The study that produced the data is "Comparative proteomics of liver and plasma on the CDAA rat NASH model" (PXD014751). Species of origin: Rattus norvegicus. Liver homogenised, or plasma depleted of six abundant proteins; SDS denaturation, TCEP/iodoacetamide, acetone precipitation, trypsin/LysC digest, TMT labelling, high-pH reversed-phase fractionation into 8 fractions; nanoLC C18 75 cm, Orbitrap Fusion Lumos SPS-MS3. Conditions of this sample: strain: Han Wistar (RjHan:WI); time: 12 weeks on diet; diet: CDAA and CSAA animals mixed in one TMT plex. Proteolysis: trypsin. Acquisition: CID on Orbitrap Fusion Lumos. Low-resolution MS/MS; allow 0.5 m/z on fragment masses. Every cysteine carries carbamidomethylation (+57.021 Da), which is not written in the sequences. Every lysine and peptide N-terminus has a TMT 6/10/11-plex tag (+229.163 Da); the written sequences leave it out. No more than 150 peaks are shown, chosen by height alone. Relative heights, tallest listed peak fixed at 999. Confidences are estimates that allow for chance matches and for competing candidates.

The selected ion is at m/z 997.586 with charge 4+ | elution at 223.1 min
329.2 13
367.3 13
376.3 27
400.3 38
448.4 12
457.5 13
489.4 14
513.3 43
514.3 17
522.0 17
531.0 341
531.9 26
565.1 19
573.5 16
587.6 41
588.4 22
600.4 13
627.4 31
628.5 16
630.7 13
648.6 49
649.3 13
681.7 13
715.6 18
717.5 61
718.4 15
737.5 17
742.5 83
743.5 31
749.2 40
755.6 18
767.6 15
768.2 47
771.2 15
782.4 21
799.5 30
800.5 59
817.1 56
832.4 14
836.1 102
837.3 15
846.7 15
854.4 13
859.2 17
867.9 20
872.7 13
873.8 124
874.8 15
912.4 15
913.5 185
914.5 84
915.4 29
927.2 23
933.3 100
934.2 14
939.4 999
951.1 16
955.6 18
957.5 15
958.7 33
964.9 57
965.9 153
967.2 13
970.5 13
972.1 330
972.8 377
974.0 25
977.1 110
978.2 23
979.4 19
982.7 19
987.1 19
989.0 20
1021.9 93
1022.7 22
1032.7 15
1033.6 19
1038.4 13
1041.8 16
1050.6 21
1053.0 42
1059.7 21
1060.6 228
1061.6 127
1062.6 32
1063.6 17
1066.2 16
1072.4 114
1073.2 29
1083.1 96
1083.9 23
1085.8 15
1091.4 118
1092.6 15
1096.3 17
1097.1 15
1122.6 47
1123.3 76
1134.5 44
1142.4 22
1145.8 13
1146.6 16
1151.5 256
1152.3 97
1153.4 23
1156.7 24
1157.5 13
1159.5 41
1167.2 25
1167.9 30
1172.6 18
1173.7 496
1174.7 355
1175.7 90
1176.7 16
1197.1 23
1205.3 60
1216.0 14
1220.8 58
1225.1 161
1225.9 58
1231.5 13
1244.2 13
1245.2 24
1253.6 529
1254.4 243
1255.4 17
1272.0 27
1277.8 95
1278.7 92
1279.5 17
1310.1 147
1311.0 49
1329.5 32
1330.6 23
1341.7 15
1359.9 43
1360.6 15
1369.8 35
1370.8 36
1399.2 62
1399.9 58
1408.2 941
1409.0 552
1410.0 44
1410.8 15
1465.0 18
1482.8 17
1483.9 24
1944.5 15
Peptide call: VALNDGNFIPVLGFGTTVPEKVAKDEVIK (high)
Molecular formula: C173[13C]16H308N38[15N]4O50
Share of listed intensity explained: 62%
Backbone bonds with an ion: 19 of 28
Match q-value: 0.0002
Protein's organism: Rattus norvegicus
Measured neutral mass: 3986.315 Da
Order not shown by the fragments: V1-A2, P10-V11, G15-T16, P19-K21, V22-A23, K24-D25, E26-I28
Annotation: 376.3 y1+ | 717.5 y4+ | 1359.9 y8+ | 972.1 y11++ | 1021.9 y12++ | 1072.4 y13++ | 1151.5 y15++ | 1225.1 y16++ | 1253.6 y17++ | 836.1 y17+++ | 1310.1 y18++ | 873.8 y18+++ | 1408.2 y20++ | 939.4 y20+++ | 977.1 y21+++ | 1083.1 y24+++ | 400.3 b2+ | 513.3 b3+ | 627.4 b4+ | 742.5 b5+ | 799.5 b6+ | 913.5 b7+ | 1060.6 b8+ | 531.0 b8++ | 1173.7 b9+ | 1369.8 b11+ | 1399.9 b23++ | 1091.4 b25+++ | 782.4 b6-NH3+ | 1156.7 b9-NH3+ | 933.3 y20-H2O+++ or y20-NH3+++ | 514.3 b3+ M+1 | 628.5 b4+ M+1 | 718.4 y4+ M+1 | 743.5 b5+ M+1 | 914.5 b7+ M+1 | 1061.6 b8+ M+1 | 1157.5 b9-NH3+ M+1 | 1174.7 b9+ M+1 | 1370.8 b11+ M+1